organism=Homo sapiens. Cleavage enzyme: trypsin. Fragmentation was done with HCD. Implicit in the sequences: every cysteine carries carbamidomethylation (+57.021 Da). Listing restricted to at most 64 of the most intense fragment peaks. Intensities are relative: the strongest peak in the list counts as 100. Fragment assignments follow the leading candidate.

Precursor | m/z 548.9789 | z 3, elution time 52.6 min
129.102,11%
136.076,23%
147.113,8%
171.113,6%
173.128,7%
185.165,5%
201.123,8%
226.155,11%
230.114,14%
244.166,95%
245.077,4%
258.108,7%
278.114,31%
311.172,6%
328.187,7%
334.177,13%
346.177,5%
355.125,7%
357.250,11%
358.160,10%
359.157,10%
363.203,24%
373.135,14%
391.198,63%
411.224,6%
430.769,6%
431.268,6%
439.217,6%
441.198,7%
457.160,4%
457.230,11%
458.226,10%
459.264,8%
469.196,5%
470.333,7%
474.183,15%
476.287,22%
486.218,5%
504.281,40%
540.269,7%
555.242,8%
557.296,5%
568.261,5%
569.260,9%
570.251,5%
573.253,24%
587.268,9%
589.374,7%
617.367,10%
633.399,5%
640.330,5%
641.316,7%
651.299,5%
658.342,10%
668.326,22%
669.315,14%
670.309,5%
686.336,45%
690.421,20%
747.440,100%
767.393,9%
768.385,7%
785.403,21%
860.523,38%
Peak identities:
  147.113 y1 +K
  244.166 y2 +P
  357.250 y3 +I
  470.333 y4 +L
  633.399 y5 +Y
  690.421 y6 +G
  747.440 y7 +G
  860.523 y8 +I
  430.769 y8(2+)
  201.123 b2 +VT
  458.226 b4 +QE
  573.253 b5 +D
  686.336 b6 +L
  785.403 b7 +V
  129.102 y1-18
  226.155 y2-18
  311.172 b3-18
  441.198 b4-17
  555.242 b5-18
  668.326 b6-18
  669.315 b6-17
  767.393 b7-18
  768.385 b7-17
  173.128 a2
  658.342 a6
  171.113 IG internal
  230.114 TQ internal
  245.077 ED internal
  258.108 QE internal
  278.114 GGY internal
  328.187 DLV internal
  334.177 GYL internal
  355.125 QED-18 internal
  358.160 EDL internal
  359.157 TQE internal
  373.135 QED internal
  391.198 IGGY internal
  457.230 EDLV internal
  474.183 TQED internal
  486.218 QEDL internal
  136.076 Y immonium
  431.268 y8(2+)+i
Top candidate: VTQEDLVIGGYLIPK (confidence 99%)
Modifications: none
Elemental formula: C76H125N17O23
Monoisotopic mass: 1643.9134 Da
Error: +0.9 ppm
Protein match: Cytochrome P450 27C1 (CYP27C1, Q4G0S4)
Protein positions: 421-435
Order not fixed by the main ion series: V1-T2, Q3-E4